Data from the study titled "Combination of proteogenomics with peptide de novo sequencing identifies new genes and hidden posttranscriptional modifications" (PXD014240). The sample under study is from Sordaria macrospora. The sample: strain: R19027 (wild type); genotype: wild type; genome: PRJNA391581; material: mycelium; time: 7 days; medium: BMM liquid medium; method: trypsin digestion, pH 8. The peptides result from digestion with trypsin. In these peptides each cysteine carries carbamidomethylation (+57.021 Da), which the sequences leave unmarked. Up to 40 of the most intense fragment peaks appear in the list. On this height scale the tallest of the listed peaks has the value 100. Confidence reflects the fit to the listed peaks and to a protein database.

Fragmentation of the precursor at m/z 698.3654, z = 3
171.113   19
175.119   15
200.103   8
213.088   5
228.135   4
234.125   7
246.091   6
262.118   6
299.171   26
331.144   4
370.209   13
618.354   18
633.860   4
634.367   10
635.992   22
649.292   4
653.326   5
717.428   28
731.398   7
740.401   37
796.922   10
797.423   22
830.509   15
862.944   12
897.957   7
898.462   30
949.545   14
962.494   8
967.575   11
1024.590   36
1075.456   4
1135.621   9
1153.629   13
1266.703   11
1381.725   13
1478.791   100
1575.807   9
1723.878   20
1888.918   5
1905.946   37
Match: AVQAMNPDLEGHIVSLKDR (confident, 99%)
Mods: none
Monoisotopic mass: 2092.0735 Da
Error: +0.4 ppm
Explained intensity: 72%
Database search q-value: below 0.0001
Species: Sordaria macrospora
Order taken from the database: A1-V2, S15-D18
Peak annotations: y13 = 1478.791, y17-NH3 = 1905.946, y9 = 1024.590, y6 = 717.428, b3 = 299.171, y15 = 1723.878, b2 = 171.113, y5 = 618.354, y1 = 175.119, y7 = 830.509, y8-H2O = 949.545, y10 = 1153.629, y12 = 1381.725, b4 = 370.209, y8 = 967.575, y11 = 1266.703, y14^2+ = 796.922, y10-H2O = 1135.621, y14-NH3 = 1575.807, internal QA = 200.103, y16^2+ = 897.957, internal MN = 246.091, internal PD = 213.088, y11^2+ = 633.860, internal QAM = 331.144, internal PDLEGH = 649.292, internal VQ = 228.135